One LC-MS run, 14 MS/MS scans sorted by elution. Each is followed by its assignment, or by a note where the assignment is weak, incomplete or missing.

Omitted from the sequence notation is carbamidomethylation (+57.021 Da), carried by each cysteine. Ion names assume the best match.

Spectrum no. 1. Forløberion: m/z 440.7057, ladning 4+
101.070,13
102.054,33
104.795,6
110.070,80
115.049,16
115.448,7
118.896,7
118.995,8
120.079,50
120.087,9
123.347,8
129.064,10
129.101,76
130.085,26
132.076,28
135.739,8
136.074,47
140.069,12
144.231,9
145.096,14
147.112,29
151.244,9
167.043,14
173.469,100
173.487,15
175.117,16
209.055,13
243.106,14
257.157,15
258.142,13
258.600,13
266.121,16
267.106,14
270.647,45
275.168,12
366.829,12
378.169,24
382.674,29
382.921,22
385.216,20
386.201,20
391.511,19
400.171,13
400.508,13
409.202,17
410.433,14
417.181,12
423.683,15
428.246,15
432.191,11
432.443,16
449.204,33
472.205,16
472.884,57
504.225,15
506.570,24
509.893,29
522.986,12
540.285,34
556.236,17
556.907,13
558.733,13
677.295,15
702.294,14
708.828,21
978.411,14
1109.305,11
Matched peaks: 147.112 = y1 | 275.168 = y2 | 540.285 = y4 | 270.647 = y4^2 | 449.204 = y10^3 | 708.828 = y11^2 | 472.884 = y11^3 | 506.570 = y12^3 | 243.106 = b2 | 129.101 = y1-H2O | 130.085 = y1-NH3 | 257.157 = y2-H2O | 258.142 = y2-NH3 | 385.216 = y3-H2O | 386.201 = y3-NH3 | 101.070 = immonium Q | 102.054 = immonium E | 110.070 = immonium H | 120.079 = immonium F
ID: NQTAERDEFEHQQK, probability 90%

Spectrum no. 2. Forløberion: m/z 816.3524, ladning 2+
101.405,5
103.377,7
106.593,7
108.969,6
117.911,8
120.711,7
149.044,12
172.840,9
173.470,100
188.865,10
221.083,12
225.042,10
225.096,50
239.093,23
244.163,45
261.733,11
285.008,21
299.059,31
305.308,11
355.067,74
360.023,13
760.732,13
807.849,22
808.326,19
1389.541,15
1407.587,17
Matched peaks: 244.163 = y2 | 1407.587 = y13 | 225.096 = b2 | 807.849 = parent-NH3^2
ID: SHTDNMDSSVDQAPK, probability 60%

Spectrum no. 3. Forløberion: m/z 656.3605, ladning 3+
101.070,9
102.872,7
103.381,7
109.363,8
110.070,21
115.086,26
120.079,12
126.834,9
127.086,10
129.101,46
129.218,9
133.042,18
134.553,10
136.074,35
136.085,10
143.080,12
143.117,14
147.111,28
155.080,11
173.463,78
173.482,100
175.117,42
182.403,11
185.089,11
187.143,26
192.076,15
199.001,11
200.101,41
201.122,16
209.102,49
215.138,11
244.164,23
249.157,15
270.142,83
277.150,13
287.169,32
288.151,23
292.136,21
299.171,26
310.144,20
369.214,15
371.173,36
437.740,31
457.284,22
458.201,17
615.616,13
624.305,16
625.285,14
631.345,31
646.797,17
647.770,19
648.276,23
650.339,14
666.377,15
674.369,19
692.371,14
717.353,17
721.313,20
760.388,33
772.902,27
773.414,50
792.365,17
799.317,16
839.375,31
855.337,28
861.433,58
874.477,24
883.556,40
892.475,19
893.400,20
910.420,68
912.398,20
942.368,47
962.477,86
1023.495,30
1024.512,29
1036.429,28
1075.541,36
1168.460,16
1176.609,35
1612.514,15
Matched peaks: 175.117 = y1 | 457.284 = y4 | 631.345 = y6 | 760.388 = y7 | 861.433 = y8 | 962.477 = y9 | 1176.609 = y11 | 772.902 = y15^2 | 209.102 = b2 | 310.144 = b3 | 692.371 = b7 | 892.475 = b9 | 292.136 = b3-H2O | 773.414 = b8-H2O | 874.477 = b9-H2O | 437.740 = b9-H2O^2 | 270.142 = PAT internal | 110.070 = immonium H
ID: AHTLPATVTLTTESSPGKR, probability 90%
Looks chimeric with: SSIIANSQEAYK, 2+, precursor 655.83. Ions: 147.111 = y1 | 288.151 = b3 | 839.375 = y7 | 910.420 = y8 | 1023.495 = y9

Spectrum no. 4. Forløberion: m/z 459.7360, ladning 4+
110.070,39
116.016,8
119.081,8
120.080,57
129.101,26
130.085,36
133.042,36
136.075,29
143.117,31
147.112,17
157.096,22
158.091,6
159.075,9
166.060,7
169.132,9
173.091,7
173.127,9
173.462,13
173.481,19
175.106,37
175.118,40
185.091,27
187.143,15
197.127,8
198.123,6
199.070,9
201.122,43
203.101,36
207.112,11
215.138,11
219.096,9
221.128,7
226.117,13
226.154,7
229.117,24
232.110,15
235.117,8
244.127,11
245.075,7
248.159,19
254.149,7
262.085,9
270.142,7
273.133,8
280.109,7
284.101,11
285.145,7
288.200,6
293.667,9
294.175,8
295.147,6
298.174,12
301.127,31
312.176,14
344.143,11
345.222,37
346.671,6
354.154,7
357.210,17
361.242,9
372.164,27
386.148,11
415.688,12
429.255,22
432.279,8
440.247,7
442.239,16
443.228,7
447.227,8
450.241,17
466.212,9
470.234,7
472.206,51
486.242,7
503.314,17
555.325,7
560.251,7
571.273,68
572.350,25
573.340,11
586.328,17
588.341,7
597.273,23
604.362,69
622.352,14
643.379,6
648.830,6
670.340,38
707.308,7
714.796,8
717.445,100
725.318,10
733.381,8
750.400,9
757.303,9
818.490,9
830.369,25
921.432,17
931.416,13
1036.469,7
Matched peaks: 175.118 = y1 | 288.200 = y2 | 345.222 = y3 | 572.350 = y5 | 643.379 = y6 | 648.830 = y12^2 | 229.117 = b2 | 344.143 = b3 | 597.273 = b11^2 | 158.091 = y1-NH3 | 442.239 = y4-NH3 | 555.325 = y5-NH3 | 201.122 = a2 | 110.070 = immonium H
ID: VEDPVGHKDDTALNGIR, probability 99%
Looks chimeric with: AYHPQCFTCVVCHR, 4+, precursor 459.45. Ions: 312.176 = y2 | 372.164 = b3 | 472.206 = y3 | 571.273 = y4 | 670.340 = y5 | 757.303 = b6 | 830.369 = y6 | 931.416 = y7

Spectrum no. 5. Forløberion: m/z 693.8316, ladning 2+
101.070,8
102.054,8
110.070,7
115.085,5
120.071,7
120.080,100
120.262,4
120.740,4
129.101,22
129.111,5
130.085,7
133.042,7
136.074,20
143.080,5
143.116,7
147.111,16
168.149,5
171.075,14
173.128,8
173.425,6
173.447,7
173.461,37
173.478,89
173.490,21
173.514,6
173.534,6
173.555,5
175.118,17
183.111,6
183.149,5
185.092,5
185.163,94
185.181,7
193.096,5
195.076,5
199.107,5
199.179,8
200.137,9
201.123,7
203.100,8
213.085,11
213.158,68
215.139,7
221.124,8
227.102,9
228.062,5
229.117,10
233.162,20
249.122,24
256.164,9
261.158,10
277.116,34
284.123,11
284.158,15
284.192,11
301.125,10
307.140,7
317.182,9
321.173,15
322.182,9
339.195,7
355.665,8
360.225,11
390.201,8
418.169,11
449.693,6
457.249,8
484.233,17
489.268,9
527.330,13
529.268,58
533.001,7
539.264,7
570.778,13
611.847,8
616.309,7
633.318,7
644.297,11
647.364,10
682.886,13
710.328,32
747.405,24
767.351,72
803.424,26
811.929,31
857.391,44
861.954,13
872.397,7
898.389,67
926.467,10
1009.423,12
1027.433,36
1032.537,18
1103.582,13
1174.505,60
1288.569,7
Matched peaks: 147.111 = y1 | 321.173 = y3 | 484.233 = y4 | 710.328 = y6 | 355.665 = y6^2 | 767.351 = y7 | 898.389 = y8 | 449.693 = y8^2 | 1027.433 = y9 | 1174.505 = y10 | 644.297 = y11^2 | 213.158 = b2 | 360.225 = b3 | 489.268 = b4 | 129.101 = y1-H2O | 130.085 = y1-NH3 | 1009.423 = y9-H2O | 185.163 = a2 | 199.107 = PE-CO internal | 227.102 = PE internal | 233.162 = LF-CO internal | 249.122 = FE-CO internal | 261.158 = LF internal | 277.116 = FE internal | 284.123 = GPE internal | 390.201 = LFE internal | 102.054 = immonium E | 120.080 = immonium F | 136.074 = immonium Y
ID: VLFEMGPEYSSK, probability 99%

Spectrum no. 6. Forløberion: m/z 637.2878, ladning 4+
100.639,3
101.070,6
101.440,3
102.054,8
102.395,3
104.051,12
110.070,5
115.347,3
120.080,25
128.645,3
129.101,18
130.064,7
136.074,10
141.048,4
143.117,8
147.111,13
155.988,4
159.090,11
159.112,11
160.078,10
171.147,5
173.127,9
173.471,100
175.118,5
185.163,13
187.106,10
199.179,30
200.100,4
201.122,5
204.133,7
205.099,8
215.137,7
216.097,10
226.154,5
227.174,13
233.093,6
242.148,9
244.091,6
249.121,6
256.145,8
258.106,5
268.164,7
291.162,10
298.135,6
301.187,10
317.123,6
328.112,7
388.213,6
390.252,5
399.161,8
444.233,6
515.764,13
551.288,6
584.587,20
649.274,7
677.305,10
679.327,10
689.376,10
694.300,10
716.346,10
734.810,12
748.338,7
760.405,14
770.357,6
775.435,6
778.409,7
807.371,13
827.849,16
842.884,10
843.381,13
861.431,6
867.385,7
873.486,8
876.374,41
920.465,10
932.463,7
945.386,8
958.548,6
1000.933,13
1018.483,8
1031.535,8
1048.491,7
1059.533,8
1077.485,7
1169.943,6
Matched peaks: 147.111 = y1 | 204.133 = y2 | 291.162 = y3 | 945.386 = y9 | 677.305 = y13^2 | 734.810 = y14^2 | 827.849 = y15^2 | 876.374 = y16^2 | 584.587 = y16^3 | 233.093 = b2 | 129.101 = y1-H2O | 187.106 = y2-NH3 | 205.099 = a2 | 399.161 = PWD internal | 102.054 = immonium E | 104.051 = immonium M | 110.070 = immonium H | 120.080 = immonium F | 159.090 = immonium W
ID: MTGSGIFTPWDSLAHHDTEGDSGK, probability 90%

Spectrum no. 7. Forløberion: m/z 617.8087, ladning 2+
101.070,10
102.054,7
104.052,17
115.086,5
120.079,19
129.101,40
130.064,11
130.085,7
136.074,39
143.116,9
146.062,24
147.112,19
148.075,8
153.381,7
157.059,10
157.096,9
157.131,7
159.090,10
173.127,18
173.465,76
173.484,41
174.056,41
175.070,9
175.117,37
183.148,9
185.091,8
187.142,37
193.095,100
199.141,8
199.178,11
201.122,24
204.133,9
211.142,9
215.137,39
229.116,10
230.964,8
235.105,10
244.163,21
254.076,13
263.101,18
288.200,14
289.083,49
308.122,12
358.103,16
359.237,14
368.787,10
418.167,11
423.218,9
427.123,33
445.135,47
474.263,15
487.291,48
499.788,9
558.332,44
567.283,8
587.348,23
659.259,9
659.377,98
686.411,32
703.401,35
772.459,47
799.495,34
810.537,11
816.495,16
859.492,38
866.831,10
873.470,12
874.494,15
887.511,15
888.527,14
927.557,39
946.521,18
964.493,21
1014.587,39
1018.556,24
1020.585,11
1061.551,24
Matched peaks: 175.117 = y1 | 288.200 = y2 | 487.291 = y4 | 558.332 = y5 | 659.377 = y6 | 772.459 = y7 | 859.492 = y8 | 946.521 = y9 | 1061.551 = y10 | 174.056 = b1 | 289.083 = b2 | 358.103 = b3-H2O | 445.135 = b4-H2O | 659.259 = b6-H2O | 146.062 = a1 | 101.070 = immonium Q | 104.052 = immonium M
ID: [Acetyl]-MDSSLTAAQIR, probability 99%

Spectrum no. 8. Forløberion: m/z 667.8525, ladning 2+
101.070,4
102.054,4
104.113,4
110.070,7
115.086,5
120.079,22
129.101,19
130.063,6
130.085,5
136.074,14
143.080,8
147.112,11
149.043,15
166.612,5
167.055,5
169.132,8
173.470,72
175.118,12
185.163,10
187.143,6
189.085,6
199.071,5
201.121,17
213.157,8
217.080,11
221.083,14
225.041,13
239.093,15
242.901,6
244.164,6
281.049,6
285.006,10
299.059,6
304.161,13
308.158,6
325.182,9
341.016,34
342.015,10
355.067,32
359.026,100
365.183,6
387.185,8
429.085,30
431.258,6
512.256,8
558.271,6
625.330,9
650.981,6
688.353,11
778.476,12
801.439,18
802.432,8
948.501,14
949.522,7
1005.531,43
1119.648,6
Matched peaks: 147.112 = y1 | 431.258 = y4 | 688.353 = y6 | 801.439 = y7 | 948.501 = y8 | 1005.531 = y9 | 217.080 = b2 | 387.185 = b4 | 129.101 = y1-H2O | 130.085 = y1-NH3 | 199.071 = b2-H2O | 189.085 = a2 | 101.070 = immonium Q | 102.054 = immonium E | 120.079 = immonium F
ID: DTIGFLQENGLK, probability 99%

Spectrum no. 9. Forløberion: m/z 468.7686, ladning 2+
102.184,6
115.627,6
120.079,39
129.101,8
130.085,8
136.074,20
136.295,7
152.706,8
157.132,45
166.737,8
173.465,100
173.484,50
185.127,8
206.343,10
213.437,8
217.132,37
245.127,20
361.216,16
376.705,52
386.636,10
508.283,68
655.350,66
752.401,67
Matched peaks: 361.216 = y3 | 508.283 = y4 | 655.350 = y5 | 752.401 = y6 | 376.705 = y6^2 | 185.127 = b2 | 157.132 = a2 | 217.132 = PF-CO internal | 245.127 = PF internal | 120.079 = immonium F
ID: ALPFFSVR, probability 99%

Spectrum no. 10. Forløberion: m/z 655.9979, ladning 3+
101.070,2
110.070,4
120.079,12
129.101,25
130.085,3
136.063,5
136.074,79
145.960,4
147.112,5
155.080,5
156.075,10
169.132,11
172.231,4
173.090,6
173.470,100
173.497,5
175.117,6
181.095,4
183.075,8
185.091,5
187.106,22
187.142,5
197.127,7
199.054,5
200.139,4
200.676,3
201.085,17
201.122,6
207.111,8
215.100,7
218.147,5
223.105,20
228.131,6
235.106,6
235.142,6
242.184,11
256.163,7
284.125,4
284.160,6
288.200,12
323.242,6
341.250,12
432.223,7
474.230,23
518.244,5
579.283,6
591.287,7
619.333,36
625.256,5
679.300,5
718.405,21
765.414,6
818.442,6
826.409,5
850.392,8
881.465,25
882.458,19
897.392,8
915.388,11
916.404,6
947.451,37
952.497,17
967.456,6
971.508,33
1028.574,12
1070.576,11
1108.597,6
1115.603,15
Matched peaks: 147.112 = y1 | 218.147 = y2 | 619.333 = y6 | 718.405 = y7 | 881.465 = y8 | 952.497 = y9 | 1108.597 = y11 | 215.100 = b2 | 915.388 = b9 | 129.101 = y1-H2O | 130.085 = y1-NH3 | 200.139 = y2-H2O | 201.122 = y2-NH3 | 432.223 = y8-H2O^2 | 897.392 = b9-H2O | 187.106 = a2 | 228.131 = GLG internal | 101.070 = immonium Q | 136.074 = immonium Y
ID: DVDQTEGLGVAYVSNSIAK, probability 99%

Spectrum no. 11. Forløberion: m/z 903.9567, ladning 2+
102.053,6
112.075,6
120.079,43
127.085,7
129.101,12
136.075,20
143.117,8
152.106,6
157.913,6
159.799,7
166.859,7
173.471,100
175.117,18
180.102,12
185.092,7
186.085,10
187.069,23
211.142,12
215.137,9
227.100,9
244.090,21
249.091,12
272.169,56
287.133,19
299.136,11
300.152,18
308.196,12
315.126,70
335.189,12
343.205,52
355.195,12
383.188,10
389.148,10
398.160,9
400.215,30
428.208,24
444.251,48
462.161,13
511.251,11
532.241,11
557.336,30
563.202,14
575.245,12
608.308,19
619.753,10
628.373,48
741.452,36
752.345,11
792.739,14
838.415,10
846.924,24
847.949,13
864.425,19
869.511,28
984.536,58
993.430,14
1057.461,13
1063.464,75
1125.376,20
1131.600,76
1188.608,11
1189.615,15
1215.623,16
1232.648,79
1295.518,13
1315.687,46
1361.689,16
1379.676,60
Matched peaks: 175.117 = y1 | 272.169 = y2 | 343.205 = y3 | 444.251 = y4 | 557.336 = y5 | 628.373 = y6 | 741.452 = y7 | 869.511 = y8 | 984.536 = y9 | 1131.600 = y10 | 1232.648 = y11 | 1379.676 = y12 | 186.085 = b3 | 315.126 = b4 | 428.208 = b5 | 575.245 = b6 | 1215.623 = y11-NH3 | 1315.687 = y12-CH4SO | 287.133 = a4 | 400.215 = a5 | 187.069 = GE internal | 215.137 = LT internal | 244.090 = DQ internal | 300.152 = GEI internal | 102.053 = immonium E | 120.079 = immonium F
ID: AGGEIM[Oxidation]TFDQLALTAPR, probability 99%

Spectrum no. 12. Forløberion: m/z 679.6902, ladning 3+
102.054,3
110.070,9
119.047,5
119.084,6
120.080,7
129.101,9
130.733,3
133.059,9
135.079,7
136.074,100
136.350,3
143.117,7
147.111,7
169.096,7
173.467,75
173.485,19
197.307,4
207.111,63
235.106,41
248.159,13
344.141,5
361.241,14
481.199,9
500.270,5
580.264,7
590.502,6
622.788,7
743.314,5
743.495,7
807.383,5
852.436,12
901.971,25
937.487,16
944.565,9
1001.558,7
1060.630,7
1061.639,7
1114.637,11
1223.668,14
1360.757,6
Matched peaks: 147.111 = y1 | 248.159 = y2 | 361.241 = y3 | 743.495 = y7 | 1223.668 = y11 | 852.436 = y15^2 | 901.971 = y16^2 | 937.487 = y17^2 | 235.106 = b2 | 129.101 = y1-H2O | 207.111 = a2 | 344.141 = VDE internal | 481.199 = DEVH internal | 102.054 = immonium E | 110.070 = immonium H | 136.074 = immonium Y
ID: YAVDEVHYTTDIVAVLTK, probability 99%

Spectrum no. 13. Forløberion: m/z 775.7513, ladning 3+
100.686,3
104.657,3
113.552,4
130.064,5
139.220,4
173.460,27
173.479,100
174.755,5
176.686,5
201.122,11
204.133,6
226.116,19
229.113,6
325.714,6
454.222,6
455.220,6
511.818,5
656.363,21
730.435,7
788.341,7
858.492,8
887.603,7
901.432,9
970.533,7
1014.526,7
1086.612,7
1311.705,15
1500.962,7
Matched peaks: 204.133 = y2 | 730.435 = y7 | 858.492 = y8 | 1086.612 = y10 | 1311.705 = y12 | 656.363 = y12^2 | 229.113 = b2 | 788.341 = b7 | 901.432 = b8 | 1014.526 = b9 | 970.533 = y9-NH3 | 201.122 = a2
ID: EVEEIGMLLPQVEQSVLNLGK, probability 90%

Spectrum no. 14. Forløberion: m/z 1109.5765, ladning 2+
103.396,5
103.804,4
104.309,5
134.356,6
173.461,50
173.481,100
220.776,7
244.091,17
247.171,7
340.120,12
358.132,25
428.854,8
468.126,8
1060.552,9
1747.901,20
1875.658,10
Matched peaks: 1747.901 = y15 | 244.091 = b2 | 358.132 = b3 | 340.120 = b3-H2O
ID: ENNIPFTVMISNVQELLEK, probability 60%

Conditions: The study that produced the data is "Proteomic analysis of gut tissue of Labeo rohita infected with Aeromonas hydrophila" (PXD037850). The sample material stems from Labeo rohita. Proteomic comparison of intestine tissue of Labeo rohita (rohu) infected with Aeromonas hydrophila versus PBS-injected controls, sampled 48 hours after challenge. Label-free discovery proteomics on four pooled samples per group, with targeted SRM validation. Conditions of this sample: material: intestine tissue; treatment: vehicle (PBS injection); time: 48 hours post infection. Digestion enzyme: trypsin. Fragment spectra were generated by HCD and measured on Orbitrap Fusion.